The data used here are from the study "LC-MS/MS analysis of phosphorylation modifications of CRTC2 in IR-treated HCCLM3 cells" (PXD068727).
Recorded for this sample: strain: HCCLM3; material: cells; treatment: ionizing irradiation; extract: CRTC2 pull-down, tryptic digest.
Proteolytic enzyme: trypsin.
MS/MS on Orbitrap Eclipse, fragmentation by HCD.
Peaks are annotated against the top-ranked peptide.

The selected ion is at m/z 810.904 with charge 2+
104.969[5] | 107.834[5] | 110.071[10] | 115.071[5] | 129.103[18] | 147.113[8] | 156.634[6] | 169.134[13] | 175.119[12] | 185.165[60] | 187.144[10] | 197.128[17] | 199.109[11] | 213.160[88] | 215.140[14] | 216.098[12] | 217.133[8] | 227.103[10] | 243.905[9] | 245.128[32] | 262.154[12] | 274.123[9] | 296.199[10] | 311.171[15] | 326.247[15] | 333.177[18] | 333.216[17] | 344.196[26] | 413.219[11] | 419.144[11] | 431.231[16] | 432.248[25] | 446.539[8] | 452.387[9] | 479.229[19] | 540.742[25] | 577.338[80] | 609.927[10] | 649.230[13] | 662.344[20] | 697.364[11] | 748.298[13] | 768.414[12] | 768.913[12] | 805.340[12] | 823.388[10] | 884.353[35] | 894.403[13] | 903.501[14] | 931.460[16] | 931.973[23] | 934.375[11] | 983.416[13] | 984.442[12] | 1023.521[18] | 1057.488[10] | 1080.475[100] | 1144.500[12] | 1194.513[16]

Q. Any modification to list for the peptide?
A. Yes: cysteinylation on C8.

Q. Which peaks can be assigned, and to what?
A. y1 at 147.113; y3 at 333.177; y4 at 432.248; y6 at 662.344; y7 at 884.353; y8 at 983.416; y9 at 1080.475; y9^2 at 540.742; y10 at 1194.513; b2 at 213.160; b3 at 326.247; y1-H2O at 129.103; a2 at 185.165; internal-NPV at 311.171; internal-PVC(cys) at 419.144; internal-PVC(cys)TE at 649.230; internal-PVC(cys)TEV at 748.298

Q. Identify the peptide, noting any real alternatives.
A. IVLTNPVC(cys)TEVGEK [90%]